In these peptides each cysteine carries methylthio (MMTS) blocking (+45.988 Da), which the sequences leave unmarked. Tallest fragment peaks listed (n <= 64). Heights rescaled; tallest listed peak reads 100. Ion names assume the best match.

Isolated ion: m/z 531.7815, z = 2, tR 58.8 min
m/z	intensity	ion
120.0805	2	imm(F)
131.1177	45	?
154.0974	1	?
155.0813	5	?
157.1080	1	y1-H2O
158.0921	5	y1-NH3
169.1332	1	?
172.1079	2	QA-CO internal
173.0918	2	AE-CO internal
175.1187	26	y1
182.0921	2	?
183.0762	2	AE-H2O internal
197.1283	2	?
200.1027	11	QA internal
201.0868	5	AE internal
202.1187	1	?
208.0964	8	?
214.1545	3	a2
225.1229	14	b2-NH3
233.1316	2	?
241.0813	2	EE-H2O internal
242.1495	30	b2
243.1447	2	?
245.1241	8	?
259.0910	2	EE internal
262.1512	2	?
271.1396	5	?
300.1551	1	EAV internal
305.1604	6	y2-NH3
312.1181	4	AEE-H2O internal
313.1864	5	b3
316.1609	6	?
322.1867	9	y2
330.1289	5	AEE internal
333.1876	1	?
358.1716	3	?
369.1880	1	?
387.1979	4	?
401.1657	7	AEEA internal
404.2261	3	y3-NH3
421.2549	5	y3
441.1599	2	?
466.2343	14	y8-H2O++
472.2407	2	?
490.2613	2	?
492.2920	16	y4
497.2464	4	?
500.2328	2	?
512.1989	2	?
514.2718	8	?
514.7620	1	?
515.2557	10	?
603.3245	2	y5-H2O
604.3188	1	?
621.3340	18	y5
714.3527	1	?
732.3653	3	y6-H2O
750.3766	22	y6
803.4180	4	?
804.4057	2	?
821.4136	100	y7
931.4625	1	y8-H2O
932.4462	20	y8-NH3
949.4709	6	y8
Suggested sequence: LQAEEAVFR (high, 99%)
Monoisotopic mass: 1061.5506 Da
Mass error: -2.0 ppm
Explained intensity: 72%
Stretches of unproven order: none

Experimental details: Sample organism: Marchantia polymorpha. Enzyme: trypsin. For these measurements the instrument was Orbitrap Exploris 480 and fragmentation was done by HCD.